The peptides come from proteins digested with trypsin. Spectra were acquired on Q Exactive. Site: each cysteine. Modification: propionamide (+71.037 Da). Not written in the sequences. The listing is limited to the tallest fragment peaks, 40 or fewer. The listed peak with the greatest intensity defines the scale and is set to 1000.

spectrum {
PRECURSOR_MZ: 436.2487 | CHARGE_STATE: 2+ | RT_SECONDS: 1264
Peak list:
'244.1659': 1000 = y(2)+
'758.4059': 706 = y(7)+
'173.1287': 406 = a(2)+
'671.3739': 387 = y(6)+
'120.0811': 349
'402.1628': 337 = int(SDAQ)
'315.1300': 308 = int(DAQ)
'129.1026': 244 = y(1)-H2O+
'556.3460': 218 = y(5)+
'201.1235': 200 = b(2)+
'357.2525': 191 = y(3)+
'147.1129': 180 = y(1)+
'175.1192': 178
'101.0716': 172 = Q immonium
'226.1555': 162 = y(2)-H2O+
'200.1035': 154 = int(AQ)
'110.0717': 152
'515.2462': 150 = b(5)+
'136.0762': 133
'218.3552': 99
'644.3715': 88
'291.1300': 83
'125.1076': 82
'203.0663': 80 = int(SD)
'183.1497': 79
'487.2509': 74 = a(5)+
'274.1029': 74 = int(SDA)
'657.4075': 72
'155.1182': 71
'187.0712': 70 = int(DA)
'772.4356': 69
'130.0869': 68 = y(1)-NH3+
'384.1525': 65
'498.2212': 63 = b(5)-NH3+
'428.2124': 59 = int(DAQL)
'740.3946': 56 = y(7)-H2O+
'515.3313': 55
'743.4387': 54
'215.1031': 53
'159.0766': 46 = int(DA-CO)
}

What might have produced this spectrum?
LSDAQLPK
P(correct): 99%

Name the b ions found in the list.
b2 and b5.